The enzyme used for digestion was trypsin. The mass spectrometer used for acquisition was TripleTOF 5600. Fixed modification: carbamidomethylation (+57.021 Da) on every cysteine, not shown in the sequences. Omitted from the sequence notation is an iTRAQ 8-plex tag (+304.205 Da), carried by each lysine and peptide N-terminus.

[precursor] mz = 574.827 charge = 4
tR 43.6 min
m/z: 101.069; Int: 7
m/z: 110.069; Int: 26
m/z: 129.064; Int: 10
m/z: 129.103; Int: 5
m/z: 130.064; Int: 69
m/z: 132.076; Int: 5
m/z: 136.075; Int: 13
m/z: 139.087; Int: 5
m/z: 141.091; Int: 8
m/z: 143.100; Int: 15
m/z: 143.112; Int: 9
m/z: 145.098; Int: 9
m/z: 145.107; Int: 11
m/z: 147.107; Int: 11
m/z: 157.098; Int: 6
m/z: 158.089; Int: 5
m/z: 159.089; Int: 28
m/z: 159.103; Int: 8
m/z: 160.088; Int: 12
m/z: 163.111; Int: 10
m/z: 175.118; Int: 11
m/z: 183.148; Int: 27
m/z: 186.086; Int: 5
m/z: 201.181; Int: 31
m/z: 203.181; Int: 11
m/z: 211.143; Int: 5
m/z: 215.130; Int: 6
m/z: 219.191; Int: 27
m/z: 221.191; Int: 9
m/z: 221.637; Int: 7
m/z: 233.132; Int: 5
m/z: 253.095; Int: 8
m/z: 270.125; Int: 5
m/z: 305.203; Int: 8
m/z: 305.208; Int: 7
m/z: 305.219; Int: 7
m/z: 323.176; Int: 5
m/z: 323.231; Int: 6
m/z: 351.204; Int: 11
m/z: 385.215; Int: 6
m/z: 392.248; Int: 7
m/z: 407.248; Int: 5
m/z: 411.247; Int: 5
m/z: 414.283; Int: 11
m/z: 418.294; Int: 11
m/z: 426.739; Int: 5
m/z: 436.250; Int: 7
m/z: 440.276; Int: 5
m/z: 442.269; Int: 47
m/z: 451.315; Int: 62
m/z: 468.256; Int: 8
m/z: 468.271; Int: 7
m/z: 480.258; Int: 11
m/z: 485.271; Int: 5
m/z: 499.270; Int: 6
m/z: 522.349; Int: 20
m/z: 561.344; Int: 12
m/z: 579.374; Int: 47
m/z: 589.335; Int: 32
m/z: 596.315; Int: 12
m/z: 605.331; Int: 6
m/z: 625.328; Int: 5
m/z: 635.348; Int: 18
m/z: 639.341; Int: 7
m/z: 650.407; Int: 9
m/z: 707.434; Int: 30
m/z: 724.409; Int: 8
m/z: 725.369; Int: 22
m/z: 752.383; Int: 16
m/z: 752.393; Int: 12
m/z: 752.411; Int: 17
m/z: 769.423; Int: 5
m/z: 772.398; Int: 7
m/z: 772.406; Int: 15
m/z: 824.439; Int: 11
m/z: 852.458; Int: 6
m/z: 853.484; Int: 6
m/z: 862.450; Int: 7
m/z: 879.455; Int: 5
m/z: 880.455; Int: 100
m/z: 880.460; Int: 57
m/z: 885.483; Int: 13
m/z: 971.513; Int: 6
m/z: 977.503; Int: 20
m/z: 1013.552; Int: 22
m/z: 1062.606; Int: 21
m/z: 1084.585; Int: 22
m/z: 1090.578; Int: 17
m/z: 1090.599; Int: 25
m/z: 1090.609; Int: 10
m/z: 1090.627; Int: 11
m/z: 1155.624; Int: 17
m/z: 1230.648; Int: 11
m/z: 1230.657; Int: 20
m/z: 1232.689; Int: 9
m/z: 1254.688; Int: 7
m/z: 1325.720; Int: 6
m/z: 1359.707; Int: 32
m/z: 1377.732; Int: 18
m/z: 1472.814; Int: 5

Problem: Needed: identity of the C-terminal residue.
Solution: The residue is lysine (K).

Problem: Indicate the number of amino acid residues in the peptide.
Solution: 15 residues in total.

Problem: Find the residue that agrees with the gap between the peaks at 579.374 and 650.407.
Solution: The match is alanine (A): gap 71.033, residue mass 71.037.

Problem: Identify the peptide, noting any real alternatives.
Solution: HFYQPIWTLVGAGAK
Probability: 0.99

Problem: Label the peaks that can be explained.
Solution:
y1 451.315
b4 880.460
y3 579.374
b1 442.269
b2 589.335
b8-H2O 1359.707
y5 707.434
Imm-W 159.089
Imm-H 110.069
b6 1090.599
b5 977.503
y2 522.349
b8 1377.732
b3 752.411
Imm-Y 136.075
a2 561.344
b5-H2O^2+ 480.258
a1 414.283
y4 650.407
a3 724.409
Imm-Q 101.069
b1^2+ 221.637
b4-H2O 862.450
a4 852.458
b13-NH3^2+ 879.455
b9-H2O 1472.814
GAG internal 186.086

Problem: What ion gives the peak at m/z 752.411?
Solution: The peak at m/z 752.411 comes from b3, that is, the first 3 residues (HFY), charge 1+.

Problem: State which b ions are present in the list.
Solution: b1, b2, b3, b4, b5, b6 and b8.

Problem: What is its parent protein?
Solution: Sulfide:quinone oxidoreductase, mitochondrial (Sqor, Q9R112), residues 80 to 94.